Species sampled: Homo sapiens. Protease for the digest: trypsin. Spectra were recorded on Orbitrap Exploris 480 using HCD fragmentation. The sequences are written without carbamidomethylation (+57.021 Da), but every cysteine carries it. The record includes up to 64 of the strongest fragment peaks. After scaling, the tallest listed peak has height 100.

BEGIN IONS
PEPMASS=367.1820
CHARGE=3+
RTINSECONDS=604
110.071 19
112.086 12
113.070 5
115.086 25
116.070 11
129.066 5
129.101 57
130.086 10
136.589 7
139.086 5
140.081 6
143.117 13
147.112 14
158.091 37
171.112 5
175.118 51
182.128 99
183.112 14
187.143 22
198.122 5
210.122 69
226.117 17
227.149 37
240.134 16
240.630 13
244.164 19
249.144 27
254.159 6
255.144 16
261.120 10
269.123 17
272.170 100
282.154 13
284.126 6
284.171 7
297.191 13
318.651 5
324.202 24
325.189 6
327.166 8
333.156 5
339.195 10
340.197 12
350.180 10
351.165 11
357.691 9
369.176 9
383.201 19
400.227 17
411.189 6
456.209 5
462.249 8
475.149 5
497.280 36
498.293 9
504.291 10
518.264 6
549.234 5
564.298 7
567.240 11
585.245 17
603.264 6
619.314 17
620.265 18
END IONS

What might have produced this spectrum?
EKEESPQPR
Probability correct: 99%
Competing matches: none

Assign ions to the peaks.
272.170 [y_2], 175.118 [y_1], 158.091 [y_1-NH3], 497.280 [y_4], 249.144 [y_4++], 383.201 [y_3-NH3], 585.245 [b_5-H2O], 400.227 [y_3], 255.144 [y_2-NH3], 240.134 [b_2-H2O], 240.630 [y_4-NH3++], 112.086 [imm R-NH3], 369.176 [b_3-H2O], 136.589 [y_2++], 603.264 [b_5], 254.159 [y_2-H2O]

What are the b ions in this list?
b5.

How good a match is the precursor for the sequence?
The expected m/z is 367.1841, making the error -5.8 ppm.

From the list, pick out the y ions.
y1, y2, y3 and y4.

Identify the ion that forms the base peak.
m/z 272.170 is assigned as y_2, that is, the last 2 residues (PR), charge 1+.